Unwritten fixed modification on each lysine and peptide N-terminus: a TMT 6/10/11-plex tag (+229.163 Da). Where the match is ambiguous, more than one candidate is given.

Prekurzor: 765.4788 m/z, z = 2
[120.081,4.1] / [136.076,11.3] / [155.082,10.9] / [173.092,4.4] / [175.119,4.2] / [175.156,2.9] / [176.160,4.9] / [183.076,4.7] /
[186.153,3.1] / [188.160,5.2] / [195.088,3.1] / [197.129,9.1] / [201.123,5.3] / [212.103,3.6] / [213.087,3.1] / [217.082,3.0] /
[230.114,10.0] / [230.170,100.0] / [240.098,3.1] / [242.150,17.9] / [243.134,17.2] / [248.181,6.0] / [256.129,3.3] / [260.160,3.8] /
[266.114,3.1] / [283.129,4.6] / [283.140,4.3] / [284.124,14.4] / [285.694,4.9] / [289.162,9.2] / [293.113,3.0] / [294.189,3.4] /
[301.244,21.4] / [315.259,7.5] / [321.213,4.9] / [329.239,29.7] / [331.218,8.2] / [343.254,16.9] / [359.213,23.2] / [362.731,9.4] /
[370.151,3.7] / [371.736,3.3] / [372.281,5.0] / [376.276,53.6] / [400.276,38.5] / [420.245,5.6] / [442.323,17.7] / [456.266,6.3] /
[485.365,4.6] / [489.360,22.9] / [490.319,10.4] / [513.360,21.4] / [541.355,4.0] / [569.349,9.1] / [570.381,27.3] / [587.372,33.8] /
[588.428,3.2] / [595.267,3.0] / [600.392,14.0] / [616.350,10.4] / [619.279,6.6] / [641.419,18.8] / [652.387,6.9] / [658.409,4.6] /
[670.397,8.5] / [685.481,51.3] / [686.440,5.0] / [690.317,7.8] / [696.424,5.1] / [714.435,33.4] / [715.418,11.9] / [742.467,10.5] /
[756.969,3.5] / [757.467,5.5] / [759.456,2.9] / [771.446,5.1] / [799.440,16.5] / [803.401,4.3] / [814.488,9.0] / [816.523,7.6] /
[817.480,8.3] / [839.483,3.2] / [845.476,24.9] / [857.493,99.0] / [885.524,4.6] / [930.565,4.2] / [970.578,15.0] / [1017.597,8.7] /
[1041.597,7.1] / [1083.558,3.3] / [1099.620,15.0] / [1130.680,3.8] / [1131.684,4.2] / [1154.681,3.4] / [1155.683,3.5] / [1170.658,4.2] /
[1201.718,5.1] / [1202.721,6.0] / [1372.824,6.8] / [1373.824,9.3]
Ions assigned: 230.170: whole tag | 376.276: y1 | 685.481: y4 | 400.276: b2 | 714.435: b5 | 329.239: b1 | 845.476: b6 | 489.360: y2 | 513.360: b3 | 301.244: a1 | 600.392: b4 | 1017.597: y7 | 817.480: a6 | 816.523: y5 | 1041.597: b8 | 1202.721: y9 isotope | 757.467: p-17(2+) isotope | 1201.718: y9 | 696.424: b5-18 | 372.281: a2 | 686.440: a5 | 485.365: a3 | 930.565: y6 | 1131.684: y8 isotope | 1130.680: y8 | 1155.683: b9 isotope | 756.969: p-17(2+) | 1154.681: b9 | 588.428: y3
Ranked matches:
* VALSNMPVIK (very strong)
Monoisotopic mass: 1528.9417 Da
Precursor mass error: +0.9 ppm
Cleavages seen: 9 of 9

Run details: The material is from Drosophila melanogaster. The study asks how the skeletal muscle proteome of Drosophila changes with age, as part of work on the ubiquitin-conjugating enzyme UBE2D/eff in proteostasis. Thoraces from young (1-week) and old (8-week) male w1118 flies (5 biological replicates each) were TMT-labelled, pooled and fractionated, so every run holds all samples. Recorded for this sample: run type: fraction series; strain: w1118; material: thorax (skeletal muscle), male; mixed conditions: age 1 week and 8 weeks; fraction: 13. The digesting enzyme was trypsin. The instrument was Orbitrap Fusion, and the fragmentation method was HCD.